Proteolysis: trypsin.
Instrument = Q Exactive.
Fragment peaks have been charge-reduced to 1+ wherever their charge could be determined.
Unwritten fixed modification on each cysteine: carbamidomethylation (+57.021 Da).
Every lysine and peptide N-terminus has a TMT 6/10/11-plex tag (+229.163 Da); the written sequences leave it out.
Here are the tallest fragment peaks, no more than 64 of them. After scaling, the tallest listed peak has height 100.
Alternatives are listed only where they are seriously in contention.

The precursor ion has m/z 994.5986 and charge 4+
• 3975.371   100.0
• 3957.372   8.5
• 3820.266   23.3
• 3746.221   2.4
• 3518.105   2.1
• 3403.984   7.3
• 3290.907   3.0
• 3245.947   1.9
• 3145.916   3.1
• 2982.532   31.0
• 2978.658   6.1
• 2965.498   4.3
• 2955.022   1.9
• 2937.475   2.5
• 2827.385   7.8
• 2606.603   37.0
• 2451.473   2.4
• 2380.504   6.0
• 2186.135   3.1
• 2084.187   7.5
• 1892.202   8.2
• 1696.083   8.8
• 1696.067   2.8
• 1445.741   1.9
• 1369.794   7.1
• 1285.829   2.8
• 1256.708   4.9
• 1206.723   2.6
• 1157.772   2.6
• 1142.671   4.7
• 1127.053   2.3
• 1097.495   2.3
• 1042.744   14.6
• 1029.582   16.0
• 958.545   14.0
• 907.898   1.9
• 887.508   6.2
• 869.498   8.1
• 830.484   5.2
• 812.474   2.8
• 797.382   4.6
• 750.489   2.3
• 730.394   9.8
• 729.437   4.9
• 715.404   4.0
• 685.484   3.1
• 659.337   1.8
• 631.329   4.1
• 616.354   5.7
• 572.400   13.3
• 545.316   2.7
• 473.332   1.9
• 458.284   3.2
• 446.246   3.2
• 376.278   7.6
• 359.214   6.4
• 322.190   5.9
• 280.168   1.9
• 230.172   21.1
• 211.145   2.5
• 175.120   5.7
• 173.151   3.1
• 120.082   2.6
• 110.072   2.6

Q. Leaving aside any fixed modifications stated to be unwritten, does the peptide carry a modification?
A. Modifications to report: none.

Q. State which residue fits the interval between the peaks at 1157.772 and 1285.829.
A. For a gap of 128.057, the match is glutamine (Q), with residue mass 128.059.

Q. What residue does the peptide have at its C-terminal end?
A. Lysine [K].

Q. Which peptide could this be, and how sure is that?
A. EVSALTGAALNLPEMKPVPVTIQDKLPVK
ID confidence: 99%

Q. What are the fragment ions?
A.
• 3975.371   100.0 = precursor
• 3957.372   8.5 = ?
• 3820.266   23.3 = ?
• 3746.221   2.4 = ?
• 3518.105   2.1 = y27
• 3403.984   7.3 = b26
• 3290.907   3.0 = b25
• 3245.947   1.9 = ?
• 3145.916   3.1 = y23
• 2982.532   31.0 = ?
• 2978.658   6.1 = ?
• 2965.498   4.3 = ?
• 2955.022   1.9 = ?
• 2937.475   2.5 = ?
• 2827.385   7.8 = ?
• 2606.603   37.0 = y17
• 2451.473   2.4 = ?
• 2380.504   6.0 = y15
• 2186.135   3.1 = ?
• 2084.187   7.5 = b16
• 1892.202   8.2 = y13
• 1696.083   8.8 = y11
• 1696.067   2.8 = ?
• 1445.741   1.9 = ?
• 1369.794   7.1 = b12
• 1285.829   2.8 = y7
• 1256.708   4.9 = b11
• 1206.723   2.6 = ?
• 1157.772   2.6 = y6
• 1142.671   4.7 = b10
• 1127.053   2.3 = ?
• 1097.495   2.3 = ?
• 1042.744   14.6 = y5
• 1029.582   16.0 = b9
• 958.545   14.0 = b8
• 907.898   1.9 = ?
• 887.508   6.2 = b7
• 869.498   8.1 = b7-H2O
• 830.484   5.2 = b6
• 812.474   2.8 = b6-H2O
• 797.382   4.6 = ?
• 750.489   2.3 = y9++
• 730.394   9.8 = ?
• 729.437   4.9 = b5
• 715.404   4.0 = internal-PEMK
• 685.484   3.1 = y4
• 659.337   1.8 = ?
• 631.329   4.1 = ?
• 616.354   5.7 = b4
• 572.400   13.3 = y3
• 545.316   2.7 = b3
• 473.332   1.9 = ?
• 458.284   3.2 = b2
• 446.246   3.2 = ?
• 376.278   7.6 = y1
• 359.214   6.4 = b1
• 322.190   5.9 = ?
• 280.168   1.9 = ?
• 230.172   21.1 = tag ion
• 211.145   2.5 = internal-LP
• 175.120   5.7 = ?
• 173.151   3.1 = ?
• 120.082   2.6 = ?
• 110.072   2.6 = ?

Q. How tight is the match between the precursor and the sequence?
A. The error is -0.3 ppm, given a calculated m/z of 994.5989.